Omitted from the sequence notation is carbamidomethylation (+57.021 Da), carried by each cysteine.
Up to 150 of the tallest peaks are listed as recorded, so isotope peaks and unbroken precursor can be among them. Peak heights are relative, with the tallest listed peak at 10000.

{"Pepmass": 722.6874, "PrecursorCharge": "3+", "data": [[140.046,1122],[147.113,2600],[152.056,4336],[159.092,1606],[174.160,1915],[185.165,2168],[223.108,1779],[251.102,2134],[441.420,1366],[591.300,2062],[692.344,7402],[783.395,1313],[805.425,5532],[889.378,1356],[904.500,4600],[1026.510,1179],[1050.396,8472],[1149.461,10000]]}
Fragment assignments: y1 = 147.113 | y5 = 591.300 | y6 = 692.344 | y7 = 805.425 | y8 = 904.500 | b9 = 1050.396 | b10 = 1149.461
Candidate: KFANEDDDDVIVITSDEIK 90%
Theoretical neutral mass: 2165.0376 Da | Precursor mass error: +1.3 ppm | Backbone bonds with an ion: 7 of 18 | Source protein: Uncharacterized protein ZK632.11 (ZK632.11, P34656) | Location: 295-313 | Taxon: Caenorhabditis elegans | Neutral mass: 2165.040 Da

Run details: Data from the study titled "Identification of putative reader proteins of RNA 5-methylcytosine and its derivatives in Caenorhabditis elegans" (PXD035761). Sample origin: Caenorhabditis elegans. Sample conditions: material: whole worm lysate, RNA bait pulldown; time: gravid adult; medium: NGM plates with E. coli HB101. The proteins underwent trypsin digestion. Instrument | Q Exactive. These are deconvoluted peaks, so an ion of higher charge, the precursor included, can appear at its 1+ m/z.